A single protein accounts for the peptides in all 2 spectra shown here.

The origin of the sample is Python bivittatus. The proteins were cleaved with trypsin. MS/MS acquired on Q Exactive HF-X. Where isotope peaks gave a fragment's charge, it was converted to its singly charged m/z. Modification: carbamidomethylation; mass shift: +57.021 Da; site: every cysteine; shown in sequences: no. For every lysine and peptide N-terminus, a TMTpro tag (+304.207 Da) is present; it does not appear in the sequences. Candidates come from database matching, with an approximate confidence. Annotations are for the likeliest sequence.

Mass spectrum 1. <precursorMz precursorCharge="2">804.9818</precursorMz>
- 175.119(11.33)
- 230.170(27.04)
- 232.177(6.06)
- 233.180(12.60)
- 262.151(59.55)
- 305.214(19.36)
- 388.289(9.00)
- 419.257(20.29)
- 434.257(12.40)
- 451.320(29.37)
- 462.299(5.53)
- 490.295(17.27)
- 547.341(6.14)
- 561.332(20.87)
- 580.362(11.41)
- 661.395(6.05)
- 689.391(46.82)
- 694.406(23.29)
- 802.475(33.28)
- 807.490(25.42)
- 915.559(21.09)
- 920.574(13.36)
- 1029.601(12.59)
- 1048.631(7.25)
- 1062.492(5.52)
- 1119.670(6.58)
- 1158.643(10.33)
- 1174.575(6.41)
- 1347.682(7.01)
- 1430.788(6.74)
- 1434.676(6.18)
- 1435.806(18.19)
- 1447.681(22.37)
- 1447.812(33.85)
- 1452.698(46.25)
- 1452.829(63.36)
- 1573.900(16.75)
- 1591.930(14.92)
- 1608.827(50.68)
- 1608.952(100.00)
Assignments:
* 451.320 = y1 +K
* 580.362 = y2 +E
* 694.406 = y3 +N
* 807.490 = y4 +L
* 920.574 = y5 +I
* 1048.631 = y6 +Q
* 1119.670 = y7 +A
* 419.257 = b1 +N
* 490.295 = b2 +A
* 561.332 = b3 +A
* 689.391 = b4 +Q
* 802.475 = b5 +I
* 915.559 = b6 +L
* 1029.601 = b7 +N
* 1158.643 = b8 +E
* 462.299 = a2
* 661.395 = a4
* 1608.952 = p
* 305.214 = cleaved tag
Possible sequences:
#1 NAAQILNEK, 99%

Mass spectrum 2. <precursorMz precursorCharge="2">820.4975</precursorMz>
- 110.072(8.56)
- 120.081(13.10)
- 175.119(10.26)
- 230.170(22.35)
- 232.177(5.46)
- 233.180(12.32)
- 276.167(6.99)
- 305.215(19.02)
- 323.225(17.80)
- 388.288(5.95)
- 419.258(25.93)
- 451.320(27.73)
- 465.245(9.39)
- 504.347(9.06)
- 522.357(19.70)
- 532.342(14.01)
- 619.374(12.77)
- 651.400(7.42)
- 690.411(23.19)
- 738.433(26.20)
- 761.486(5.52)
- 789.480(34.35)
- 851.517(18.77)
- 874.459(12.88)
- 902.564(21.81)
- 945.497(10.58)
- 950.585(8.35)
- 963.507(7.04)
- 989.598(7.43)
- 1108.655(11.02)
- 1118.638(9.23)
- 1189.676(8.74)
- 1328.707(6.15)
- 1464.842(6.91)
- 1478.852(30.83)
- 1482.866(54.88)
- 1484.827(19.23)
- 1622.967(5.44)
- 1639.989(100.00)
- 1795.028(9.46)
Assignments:
* 451.320 = y1 +K
* 522.357 = y2 +A
* 651.400 = y3 +E
* 738.433 = y4 +S
* 851.517 = y5 +I
* 950.585 = y6 +V
* 1108.655 = y8 +SA
* 419.258 = b1 +N
* 532.342 = b2 +I
* 619.374 = b3 +S
* 690.411 = b4 +A
* 789.480 = b5 +V
* 902.564 = b6 +I
* 989.598 = b7 +S
* 1118.638 = b8 +E
* 1189.676 = b9 +A
* 504.347 = a2
* 761.486 = a5
* 1639.989 = p
* 305.215 = cleaved tag
Possible sequences:
#1 NISAVISEAK, 99%

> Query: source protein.
Nebulette isoform X1 (NEBL, A0A9F2NVJ8).

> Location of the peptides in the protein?
NISAVISEAK (78-87), NAAQILNEK (437-445).

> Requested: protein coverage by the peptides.
That is 19 of 983 residues, so 2%.